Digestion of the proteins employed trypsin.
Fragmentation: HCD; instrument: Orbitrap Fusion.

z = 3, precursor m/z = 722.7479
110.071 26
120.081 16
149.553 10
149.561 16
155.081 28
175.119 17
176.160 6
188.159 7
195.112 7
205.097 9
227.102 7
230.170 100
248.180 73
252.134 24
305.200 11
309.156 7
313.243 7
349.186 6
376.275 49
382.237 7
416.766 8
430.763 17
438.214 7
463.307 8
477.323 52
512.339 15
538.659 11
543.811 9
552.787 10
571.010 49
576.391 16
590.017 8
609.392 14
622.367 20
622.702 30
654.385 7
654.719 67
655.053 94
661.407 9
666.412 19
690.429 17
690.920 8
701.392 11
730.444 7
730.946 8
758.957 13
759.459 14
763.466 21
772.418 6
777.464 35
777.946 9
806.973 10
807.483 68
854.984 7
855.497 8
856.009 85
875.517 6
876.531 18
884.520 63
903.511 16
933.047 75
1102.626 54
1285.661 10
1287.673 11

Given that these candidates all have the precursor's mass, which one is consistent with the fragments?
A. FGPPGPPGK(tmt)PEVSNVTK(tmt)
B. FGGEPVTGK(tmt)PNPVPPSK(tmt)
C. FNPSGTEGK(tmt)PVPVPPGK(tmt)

A, namely FGPPGPPGK(tmt)PEVSNVTK(tmt).

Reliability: 99%
Peaks accounted for: [(376.28, "y1"), (477.32, "y2"), (576.39, "y3"), (690.43, "y4"), (777.46, "y5"), (876.53, "y6"), (1102.63, "y8"), (730.44, "y9++"), (758.96, "y10++"), (807.48, "y11++"), (856.01, "y12++"), (884.52, "y13++"), (933.05, "y14++"), (622.37, "y14+++"), (654.72, "y15+++"), (205.10, "b2"), (759.46, "y5-H2O"), (875.52, "y13-H2O++"), (438.21, "b5-H2O"), (155.08, "int(GP)"), (195.11, "int(PP)"), (227.10, "int(PE)"), (252.13, "int(GPP)"), (309.16, "int(GPPG)"), (349.19, "int(PPGP)"), (512.34, "int(PGK(tmt))"), (609.39, "int(PPGK(tmt))"), (763.47, "int(PGPPGK(tmt))"), (120.08, "imm(F)"), (230.17, "intact tag"), (622.70, "y14+++ M+1"), (655.05, "y15+++ M+1"), (730.95, "y9++ M+1")]